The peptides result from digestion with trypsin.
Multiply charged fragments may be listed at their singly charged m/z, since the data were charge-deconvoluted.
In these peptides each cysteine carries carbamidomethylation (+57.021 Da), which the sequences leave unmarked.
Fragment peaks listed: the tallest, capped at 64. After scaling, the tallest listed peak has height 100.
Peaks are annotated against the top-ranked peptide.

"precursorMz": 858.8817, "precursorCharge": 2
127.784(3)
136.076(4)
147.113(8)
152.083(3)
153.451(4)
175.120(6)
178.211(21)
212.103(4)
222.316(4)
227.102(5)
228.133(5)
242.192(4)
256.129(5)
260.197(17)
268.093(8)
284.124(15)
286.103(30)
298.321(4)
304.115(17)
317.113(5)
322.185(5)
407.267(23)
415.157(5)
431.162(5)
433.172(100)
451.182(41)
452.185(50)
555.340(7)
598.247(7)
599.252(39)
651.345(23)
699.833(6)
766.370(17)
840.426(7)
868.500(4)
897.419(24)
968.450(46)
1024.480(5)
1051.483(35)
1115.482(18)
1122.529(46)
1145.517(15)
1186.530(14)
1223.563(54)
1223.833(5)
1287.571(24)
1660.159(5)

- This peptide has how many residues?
  15 residues long.

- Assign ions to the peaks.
  175.12 = y1 | 322.19 = y2 | 651.35 = y5 | 766.37 = y6 | 897.42 = y7 | 968.45 = y8 | 1115.48 = y9 | 1186.53 = y10 | 1287.57 = y11 | 1051.48 = y9-CH4SO | 1122.53 = y10-CH4SO | 284.12 = b3-H2O

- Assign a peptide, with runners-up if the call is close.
  1. DSVQTAM[Oxidation]AMDESLFR (confidence 99%)

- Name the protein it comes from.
  Polyadenylate-binding protein 2 (LOC118265747, A0A9R0CZF2, Spodoptera frugiperda), residues 149 to 163 (other genes whose proteins hold it: 2).

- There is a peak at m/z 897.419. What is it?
  At m/z 897.419: y7, corresponding to the last 7 residues (MDESLFR), charge 1+.

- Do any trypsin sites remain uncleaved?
  No.